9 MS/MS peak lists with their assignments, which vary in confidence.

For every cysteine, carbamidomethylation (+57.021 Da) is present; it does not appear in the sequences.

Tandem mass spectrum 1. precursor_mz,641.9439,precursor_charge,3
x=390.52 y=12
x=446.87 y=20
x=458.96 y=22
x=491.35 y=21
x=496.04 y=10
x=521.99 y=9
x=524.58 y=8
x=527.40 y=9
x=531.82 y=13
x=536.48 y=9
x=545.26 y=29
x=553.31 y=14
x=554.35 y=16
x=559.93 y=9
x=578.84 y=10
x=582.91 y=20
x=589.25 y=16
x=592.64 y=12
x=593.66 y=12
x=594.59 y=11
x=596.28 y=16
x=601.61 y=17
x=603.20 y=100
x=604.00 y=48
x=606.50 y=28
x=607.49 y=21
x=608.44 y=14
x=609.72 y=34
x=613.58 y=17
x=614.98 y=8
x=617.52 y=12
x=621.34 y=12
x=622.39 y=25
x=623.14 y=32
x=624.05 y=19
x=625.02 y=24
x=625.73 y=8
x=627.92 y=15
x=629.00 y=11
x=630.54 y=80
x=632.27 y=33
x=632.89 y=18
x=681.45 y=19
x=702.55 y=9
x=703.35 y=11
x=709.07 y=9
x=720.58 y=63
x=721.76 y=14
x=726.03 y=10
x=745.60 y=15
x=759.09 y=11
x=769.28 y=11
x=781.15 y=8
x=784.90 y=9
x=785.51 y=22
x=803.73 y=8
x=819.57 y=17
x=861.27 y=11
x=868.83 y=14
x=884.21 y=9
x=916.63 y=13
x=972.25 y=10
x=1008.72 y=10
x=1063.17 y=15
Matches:
1. STS[Phospho]STHPTEPVNDTASGR - 45%
2. S[Phospho]TSSTHPTEPVNDTASGR - 30%
3. ST[Phospho]SSTHPTEPVNDTASGR - 15%
4. STSS[Phospho]THPTEPVNDTASGR - 10%
The doubt is over which residue is modified.
Ion assignments (first sequence): y5 = 491.35; y6 = 606.50; y7 = 720.58; y8 = 819.57; y9 = 916.63; y9²⁺ = 458.96; y12²⁺ = 622.39; y16²⁺ = 868.83; b6 = 681.45; b10²⁺ = 553.31; b11²⁺ = 603.20; b15²⁺ = 803.73; precursor-H3PO4³⁺ = 609.72; y7+i = 721.76

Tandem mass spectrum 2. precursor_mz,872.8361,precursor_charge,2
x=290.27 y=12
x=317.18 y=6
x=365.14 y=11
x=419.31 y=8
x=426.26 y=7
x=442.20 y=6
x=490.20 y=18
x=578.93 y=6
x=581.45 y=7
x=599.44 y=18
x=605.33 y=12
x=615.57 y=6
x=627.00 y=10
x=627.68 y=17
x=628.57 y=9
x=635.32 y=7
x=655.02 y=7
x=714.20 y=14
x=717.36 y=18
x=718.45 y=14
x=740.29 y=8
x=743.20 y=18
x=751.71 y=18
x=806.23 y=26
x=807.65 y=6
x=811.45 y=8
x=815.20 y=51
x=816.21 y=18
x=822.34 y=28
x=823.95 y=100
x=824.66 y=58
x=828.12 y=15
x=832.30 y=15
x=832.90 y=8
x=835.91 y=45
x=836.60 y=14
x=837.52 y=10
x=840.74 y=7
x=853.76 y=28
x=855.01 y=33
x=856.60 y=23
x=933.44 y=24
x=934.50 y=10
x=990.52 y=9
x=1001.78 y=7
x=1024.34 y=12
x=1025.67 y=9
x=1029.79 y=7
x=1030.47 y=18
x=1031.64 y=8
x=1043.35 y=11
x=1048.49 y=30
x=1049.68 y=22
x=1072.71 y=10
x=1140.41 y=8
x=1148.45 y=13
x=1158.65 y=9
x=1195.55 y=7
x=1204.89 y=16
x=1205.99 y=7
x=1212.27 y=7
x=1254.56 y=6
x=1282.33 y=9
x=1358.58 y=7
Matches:
1. S[Phospho]GSNN[Deamidated]GVDTNLDAEDR - 85%
2. S[Phospho]GSN[Deamidated]NGVDTNLDAEDR - 15%
The doubt is over which residue is modified.
Mods: phosphorylation on S1 and deamidation on N5 | Elemental formula: C63H102N21O35P | Monoisotopic mass: 1743.6585 Da | Precursor mass error: -0.5 ppm | Bonds covered: 9 of 15
Ion assignments (first sequence): y2 = 290.27; y3 = 419.31; y4 = 490.20; y5 = 605.33; y7 = 832.30; y8 = 933.44; y9 = 1048.49; y13²⁺ = 717.36; b4 = 426.26; b11 = 1140.41; y9-H2O = 1030.47; b7-H3PO4 = 599.44; b8-H3PO4 = 714.20; b9-H3PO4 = 815.20; precursor-H3PO4²⁺ = 823.95; b9-H3PO4+i = 816.21; y8+i = 934.50; y9-H2O+i = 1031.64; y9+i = 1049.68

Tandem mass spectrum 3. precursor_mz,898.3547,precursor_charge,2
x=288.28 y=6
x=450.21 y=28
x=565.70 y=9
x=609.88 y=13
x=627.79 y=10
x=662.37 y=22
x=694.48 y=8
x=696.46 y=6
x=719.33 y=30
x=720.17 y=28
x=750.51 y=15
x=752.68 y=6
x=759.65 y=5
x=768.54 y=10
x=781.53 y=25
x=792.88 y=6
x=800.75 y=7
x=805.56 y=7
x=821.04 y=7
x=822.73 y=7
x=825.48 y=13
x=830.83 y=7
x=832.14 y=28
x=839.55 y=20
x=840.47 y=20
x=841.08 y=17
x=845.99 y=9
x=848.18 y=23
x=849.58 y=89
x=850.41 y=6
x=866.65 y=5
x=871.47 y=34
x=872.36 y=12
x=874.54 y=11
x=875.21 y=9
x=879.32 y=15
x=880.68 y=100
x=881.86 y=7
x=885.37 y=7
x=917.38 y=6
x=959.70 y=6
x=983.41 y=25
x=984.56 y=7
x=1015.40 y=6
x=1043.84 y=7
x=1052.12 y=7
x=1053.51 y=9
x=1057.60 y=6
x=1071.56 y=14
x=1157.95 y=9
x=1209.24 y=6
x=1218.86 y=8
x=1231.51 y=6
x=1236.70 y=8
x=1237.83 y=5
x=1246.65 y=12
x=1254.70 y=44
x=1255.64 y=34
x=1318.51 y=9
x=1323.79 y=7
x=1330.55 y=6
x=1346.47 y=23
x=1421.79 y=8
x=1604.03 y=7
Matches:
1. IFNS[Phospho]PSSSDSEDSSTR - 98%
Mods: phosphorylation on S4 | Elemental formula: C68H107N20O35P | Monoisotopic mass: 1794.6945 Da | Precursor mass error: +0.2 ppm | Bonds covered: 7 of 15
Ion assignments: y4 = 450.21; y6 = 694.48; y7 = 781.53; y9 = 983.41; y12 = 1254.70; y12²⁺ = 627.79; y14²⁺ = 768.54; b9 = 1015.40; b11 = 1231.51; b12 = 1346.47; y8-NH3 = 879.32; y10-NH3 = 1053.51; y13-H3PO4²⁺ = 662.37; y14-H3PO4²⁺ = 719.33; y15-H3PO4²⁺ = 792.88; b9-H3PO4 = 917.38; a12 = 1318.51; precursor-H3PO4²⁺ = 849.58; y9+i = 984.56; y12+i = 1255.64

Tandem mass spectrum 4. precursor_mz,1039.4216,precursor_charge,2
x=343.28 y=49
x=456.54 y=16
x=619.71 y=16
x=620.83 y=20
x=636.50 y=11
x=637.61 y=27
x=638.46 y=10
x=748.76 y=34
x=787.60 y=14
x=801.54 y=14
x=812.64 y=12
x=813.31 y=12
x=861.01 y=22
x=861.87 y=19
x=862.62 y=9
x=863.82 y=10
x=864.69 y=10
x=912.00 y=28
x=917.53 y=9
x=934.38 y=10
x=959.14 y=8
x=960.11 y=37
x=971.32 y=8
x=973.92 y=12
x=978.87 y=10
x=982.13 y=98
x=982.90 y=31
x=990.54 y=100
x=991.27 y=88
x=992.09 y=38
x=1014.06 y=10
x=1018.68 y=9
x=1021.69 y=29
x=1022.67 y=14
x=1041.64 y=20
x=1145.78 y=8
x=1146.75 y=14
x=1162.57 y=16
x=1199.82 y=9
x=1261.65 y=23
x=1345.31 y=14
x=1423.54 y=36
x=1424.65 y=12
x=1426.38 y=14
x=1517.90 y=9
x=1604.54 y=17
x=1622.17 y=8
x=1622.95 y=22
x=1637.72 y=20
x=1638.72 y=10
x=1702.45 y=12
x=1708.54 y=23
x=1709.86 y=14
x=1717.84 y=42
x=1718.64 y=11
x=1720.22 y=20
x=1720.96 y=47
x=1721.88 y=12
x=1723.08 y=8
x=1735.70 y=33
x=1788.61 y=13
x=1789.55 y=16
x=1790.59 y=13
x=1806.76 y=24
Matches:
1. AANTPAEYDS[Phospho]DDEYLAPR - 99%
Mods: phosphorylation on S10 | Elemental formula: C85H125N22O37P | Monoisotopic mass: 2076.8314 Da | Precursor mass error: -1.3 ppm | Bonds covered: 7 of 17
Ion assignments: y3 = 343.28; y4 = 456.54; y6 = 748.76; y11 = 1423.54; y13²⁺ = 812.64; y14 = 1720.96; y14²⁺ = 861.01; b15 = 1735.70; b16 = 1806.76; y10-H3PO4 = 1162.57; y15-H3PO4²⁺ = 862.62; b8-NH3 = 801.54; b14-H2O = 1604.54; b15-H3PO4 = 1637.72; b15-H2O = 1717.84; b16-H2O = 1788.61; precursor-H3PO4²⁺ = 990.54; y11+i = 1424.65; b15-H3PO4+i = 1638.72; y14+i = 1721.88

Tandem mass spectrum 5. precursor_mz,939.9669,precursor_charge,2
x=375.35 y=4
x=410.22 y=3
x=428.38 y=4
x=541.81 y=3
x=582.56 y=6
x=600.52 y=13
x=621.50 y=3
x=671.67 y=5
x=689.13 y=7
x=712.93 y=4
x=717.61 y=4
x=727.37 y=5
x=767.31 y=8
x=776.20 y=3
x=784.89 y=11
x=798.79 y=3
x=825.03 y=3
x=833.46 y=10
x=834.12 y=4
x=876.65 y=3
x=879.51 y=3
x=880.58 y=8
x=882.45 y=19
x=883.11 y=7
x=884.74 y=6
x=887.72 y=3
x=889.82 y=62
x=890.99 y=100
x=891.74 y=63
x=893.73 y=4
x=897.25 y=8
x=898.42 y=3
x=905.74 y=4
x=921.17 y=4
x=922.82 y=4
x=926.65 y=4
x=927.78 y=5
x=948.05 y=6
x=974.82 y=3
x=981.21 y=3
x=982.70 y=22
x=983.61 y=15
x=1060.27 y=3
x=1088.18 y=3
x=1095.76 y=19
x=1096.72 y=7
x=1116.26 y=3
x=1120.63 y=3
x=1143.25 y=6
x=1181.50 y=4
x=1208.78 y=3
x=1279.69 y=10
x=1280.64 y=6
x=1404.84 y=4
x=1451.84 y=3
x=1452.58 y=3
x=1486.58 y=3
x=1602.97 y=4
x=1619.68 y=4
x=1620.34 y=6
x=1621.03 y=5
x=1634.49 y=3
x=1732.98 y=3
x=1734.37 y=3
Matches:
1. NVDVGDALISQS[Phospho]PKDLK - 95%
2. NVDVGDALIS[Phospho]QSPKDLK - 5%
The doubt is over which residue is modified.
Mods: phosphorylation on S12 | Elemental formula: C77H132N21O31P | Monoisotopic mass: 1877.9136 Da | Precursor mass error: +3.0 ppm | Bonds covered: 10 of 16
Ion assignments (first sequence): y3 = 375.35; y8 = 982.70; y9 = 1095.76; y10 = 1208.78; y13 = 1451.84; y14²⁺ = 776.20; y15²⁺ = 833.46; y16²⁺ = 883.11; b4 = 428.38; b15 = 1619.68; b16 = 1732.98; y8-H3PO4 = 884.74; y15-H3PO4²⁺ = 784.89; b4-H2O = 410.22; b9-H2O = 879.51; b9-NH3 = 880.58; b15-NH3 = 1602.97; y5 or b6 = 600.52; y6 or y14-H2O²⁺ = 767.31; b12 or y11 = 1279.69; precursor-H3PO4²⁺ = 890.99; y8+i = 983.61; y9+i = 1096.72

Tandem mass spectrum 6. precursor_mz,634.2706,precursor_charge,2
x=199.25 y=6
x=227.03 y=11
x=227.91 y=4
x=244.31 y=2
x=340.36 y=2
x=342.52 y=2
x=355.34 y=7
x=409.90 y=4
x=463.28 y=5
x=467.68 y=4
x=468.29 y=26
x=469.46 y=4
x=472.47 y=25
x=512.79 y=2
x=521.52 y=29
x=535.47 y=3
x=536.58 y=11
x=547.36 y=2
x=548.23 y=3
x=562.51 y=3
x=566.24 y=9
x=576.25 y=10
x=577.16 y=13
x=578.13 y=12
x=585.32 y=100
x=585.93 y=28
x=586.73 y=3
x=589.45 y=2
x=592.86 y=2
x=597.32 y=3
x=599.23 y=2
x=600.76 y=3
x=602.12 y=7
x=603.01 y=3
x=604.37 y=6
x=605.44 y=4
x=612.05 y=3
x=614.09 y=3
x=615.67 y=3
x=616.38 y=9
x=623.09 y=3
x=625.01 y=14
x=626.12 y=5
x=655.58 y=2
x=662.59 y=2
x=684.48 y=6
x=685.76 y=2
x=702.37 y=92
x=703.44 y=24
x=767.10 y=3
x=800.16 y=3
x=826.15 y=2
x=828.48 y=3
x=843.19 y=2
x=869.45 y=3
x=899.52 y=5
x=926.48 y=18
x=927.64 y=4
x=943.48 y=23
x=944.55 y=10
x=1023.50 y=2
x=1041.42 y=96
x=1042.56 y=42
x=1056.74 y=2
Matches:
1. ILN[Deamidated]Y[Phospho]LN[Deamidated]LS[Phospho]R - 99%
Mods: deamidation on N3, phosphorylation on Y4, deamidation on N6 and phosphorylation on S8 | Elemental formula: C50H84N12O22P2 | Monoisotopic mass: 1266.5298 Da | Precursor mass error: -2.5 ppm | Bonds covered: 1 of 8
Ion assignments: y7 = 1041.42; y7²⁺ = 521.52; b2 = 227.03; y2-H3PO4 = 244.31; y6-H3PO4 = 828.48; y7-H3PO4 = 943.48; y7-H2O = 1023.50; a2 = 199.25; y7-H3PO4²⁺ or y4-H3PO4 = 472.47; b7 or y6 = 926.48; y7-H3PO4+i = 944.55; y7+i = 1042.56

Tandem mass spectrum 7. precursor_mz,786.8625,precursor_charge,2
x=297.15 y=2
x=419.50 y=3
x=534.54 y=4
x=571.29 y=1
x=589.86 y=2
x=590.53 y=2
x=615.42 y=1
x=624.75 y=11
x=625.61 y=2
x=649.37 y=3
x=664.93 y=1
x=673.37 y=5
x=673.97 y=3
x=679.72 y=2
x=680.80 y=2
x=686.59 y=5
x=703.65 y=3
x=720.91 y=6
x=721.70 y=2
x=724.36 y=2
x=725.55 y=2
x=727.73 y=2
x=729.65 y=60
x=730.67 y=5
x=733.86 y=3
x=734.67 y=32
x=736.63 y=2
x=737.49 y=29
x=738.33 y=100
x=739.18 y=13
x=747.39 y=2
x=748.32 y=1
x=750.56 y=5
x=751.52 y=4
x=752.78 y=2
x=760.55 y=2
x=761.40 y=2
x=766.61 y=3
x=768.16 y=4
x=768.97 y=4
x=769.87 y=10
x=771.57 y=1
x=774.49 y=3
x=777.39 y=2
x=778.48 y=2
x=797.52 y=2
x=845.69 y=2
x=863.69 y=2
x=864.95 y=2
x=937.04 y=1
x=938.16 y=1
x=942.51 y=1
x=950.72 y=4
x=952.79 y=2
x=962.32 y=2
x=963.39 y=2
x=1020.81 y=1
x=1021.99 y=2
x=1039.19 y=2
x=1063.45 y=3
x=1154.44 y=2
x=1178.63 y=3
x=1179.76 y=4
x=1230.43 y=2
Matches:
1. NLS[Phospho]DLSLTDDSKGK - 99%
Mods: phosphorylation on S3 | Elemental formula: C61H106N17O29P | Monoisotopic mass: 1571.7080 Da | Precursor mass error: +1.6 ppm | Bonds covered: 8 of 13
Ion assignments: y4 = 419.50; y5 = 534.54; y6 = 649.37; y7 = 750.56; y8 = 863.69; y9 = 950.72; y11 = 1178.63; y13²⁺ = 729.65; y12-H3PO4²⁺ = 624.75; b7-H3PO4 = 725.55; precursor-H3PO4²⁺ = 738.33

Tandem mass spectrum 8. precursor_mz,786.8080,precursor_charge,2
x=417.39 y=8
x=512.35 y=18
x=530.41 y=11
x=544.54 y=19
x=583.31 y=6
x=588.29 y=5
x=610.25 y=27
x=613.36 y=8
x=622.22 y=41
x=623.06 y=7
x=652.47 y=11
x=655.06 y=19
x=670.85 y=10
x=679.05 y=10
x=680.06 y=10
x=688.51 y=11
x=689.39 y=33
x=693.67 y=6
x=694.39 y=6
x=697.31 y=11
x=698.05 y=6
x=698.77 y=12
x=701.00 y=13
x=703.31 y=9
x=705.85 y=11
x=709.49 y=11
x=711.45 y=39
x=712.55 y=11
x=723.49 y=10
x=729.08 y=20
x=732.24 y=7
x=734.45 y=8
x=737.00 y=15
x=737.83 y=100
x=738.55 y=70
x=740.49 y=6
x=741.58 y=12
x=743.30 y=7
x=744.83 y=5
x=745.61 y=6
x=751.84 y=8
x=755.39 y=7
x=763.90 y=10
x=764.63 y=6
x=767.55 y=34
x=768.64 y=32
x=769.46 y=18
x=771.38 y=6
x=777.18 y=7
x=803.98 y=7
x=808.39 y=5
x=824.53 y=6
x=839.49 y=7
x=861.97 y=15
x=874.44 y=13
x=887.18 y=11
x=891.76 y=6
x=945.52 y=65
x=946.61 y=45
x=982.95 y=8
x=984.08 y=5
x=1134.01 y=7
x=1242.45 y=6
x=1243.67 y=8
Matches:
1. YS[Phospho]PSIAYS[Phospho]PSNAR - 90%
2. YS[Phospho]PSIAYSPS[Phospho]NAR - 5%
The doubt is over which residue is modified.
Mods: phosphorylation on S2 and phosphorylation on S8 | Elemental formula: C62H95N17O27P2 | Monoisotopic mass: 1571.6059 Da | Precursor mass error: -2.8 ppm | Bonds covered: 5 of 12
Ion assignments (first sequence): y5 = 544.54; y6 = 711.45; y7 = 874.44; y8 = 945.52; y11²⁺ = 622.22; y6-H3PO4 = 613.36; y6-NH3 = 694.39; b4-H3PO4 = 417.39; b5-H3PO4 = 530.41; b5-H2O = 610.25; b7-H3PO4 = 764.63; precursor-H3PO4²⁺ = 737.83; y6+i = 712.55; y8+i = 946.61

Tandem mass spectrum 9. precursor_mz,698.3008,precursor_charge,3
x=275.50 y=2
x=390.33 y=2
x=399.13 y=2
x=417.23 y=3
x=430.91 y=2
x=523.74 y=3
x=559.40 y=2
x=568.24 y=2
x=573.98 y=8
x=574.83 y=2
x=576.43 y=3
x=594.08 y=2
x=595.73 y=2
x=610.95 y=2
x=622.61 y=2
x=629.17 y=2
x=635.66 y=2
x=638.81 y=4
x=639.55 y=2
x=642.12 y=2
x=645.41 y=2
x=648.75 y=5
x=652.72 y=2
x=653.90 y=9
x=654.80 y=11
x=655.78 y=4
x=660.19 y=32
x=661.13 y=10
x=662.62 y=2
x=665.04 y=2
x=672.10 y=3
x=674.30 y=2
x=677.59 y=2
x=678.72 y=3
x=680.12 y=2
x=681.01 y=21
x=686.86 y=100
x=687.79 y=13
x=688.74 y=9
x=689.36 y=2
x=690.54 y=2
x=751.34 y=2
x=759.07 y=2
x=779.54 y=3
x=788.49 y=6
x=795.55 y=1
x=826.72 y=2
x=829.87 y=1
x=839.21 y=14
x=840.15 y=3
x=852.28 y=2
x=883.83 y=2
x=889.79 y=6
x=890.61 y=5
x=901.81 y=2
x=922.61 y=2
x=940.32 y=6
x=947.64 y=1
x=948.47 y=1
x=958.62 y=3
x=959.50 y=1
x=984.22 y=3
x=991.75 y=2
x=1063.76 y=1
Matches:
1. [Acetyl]-ATTTTEATKTSS[Phospho]TNGEDQK - 55%
2. [Acetyl]-ATTTTEATKTSST[Phospho]NGEDQK - 20%
3. [Acetyl]-ATTTTEATKTS[Phospho]STNGEDQK - 15%
4. [Acetyl]-ATTTTEATKT[Phospho]SSTNGEDQK - 5%
The doubt is over which residue is modified.
Ion assignments (first sequence): y3 = 390.33; y5 = 576.43; y8 = 958.62; y10²⁺ = 573.98; y15²⁺ = 839.21; y16²⁺ = 889.79; b4 = 417.23; y8-H3PO4²⁺ = 430.91; y18-H2O³⁺ = 654.80; y8+i = 959.50

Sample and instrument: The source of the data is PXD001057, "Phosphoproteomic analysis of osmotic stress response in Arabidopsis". The sample was prepared from Arabidopsis thaliana. Instrument: LTQ Orbitrap. Expect fragment mass errors of up to 0.5 m/z.